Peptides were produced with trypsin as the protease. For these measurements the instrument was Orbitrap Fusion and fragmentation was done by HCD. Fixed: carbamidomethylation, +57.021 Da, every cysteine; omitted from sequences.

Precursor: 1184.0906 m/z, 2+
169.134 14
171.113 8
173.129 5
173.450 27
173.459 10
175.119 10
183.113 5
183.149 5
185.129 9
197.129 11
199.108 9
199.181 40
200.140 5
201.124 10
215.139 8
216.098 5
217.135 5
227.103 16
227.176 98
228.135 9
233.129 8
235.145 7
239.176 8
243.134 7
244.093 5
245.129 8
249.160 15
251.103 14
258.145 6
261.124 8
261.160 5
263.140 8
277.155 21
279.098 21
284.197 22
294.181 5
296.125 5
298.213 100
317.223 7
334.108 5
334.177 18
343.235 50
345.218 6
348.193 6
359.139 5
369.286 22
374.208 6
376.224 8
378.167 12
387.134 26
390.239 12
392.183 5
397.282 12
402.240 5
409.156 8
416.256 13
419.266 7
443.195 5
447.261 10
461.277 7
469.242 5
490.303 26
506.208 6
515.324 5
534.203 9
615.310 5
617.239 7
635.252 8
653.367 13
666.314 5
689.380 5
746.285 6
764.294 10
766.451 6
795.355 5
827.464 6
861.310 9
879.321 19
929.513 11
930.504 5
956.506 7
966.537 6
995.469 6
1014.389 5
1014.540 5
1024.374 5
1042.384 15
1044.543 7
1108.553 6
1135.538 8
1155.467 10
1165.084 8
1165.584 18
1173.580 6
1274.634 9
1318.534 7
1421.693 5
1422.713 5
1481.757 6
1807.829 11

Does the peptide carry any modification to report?
The answer is no.

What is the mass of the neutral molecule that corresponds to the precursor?
By the relation M = (m/z − 1.00728) × 2, M is 2366.167 Da.

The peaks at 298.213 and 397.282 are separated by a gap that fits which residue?
They sit 99.069 apart, and that matches valine (V) (residue mass 99.068).

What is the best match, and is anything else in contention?
LLAVYPECFTEDYLYFPVK [99%]

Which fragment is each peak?
- y3, 343.235
- y4, 490.303
- y5, 653.367
- y6, 766.451
- y7, 929.513
- y8, 1044.543
- y9, 1173.580
- y10, 1274.634
- y11, 1421.693
- y14, 1807.829
- b2, 227.176
- b3, 298.213
- b4, 397.282
- a2, 199.181
- a4, 369.286
- LAV internal, 284.197
- AVY internal, 334.177
- FTE internal, 378.167
- PEC internal, 387.134
- DYL internal, 392.183
- CFT internal, 409.156
- LAVY internal, 447.261
- PECF internal, 534.203
- PECFT internal, 635.252
- PECFTE internal, 764.294

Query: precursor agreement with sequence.
Expected m/z 1184.0845; deviation +5.1 ppm.

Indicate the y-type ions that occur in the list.
y3, y4, y5, y6, y7, y8, y9, y10, y11 and y14.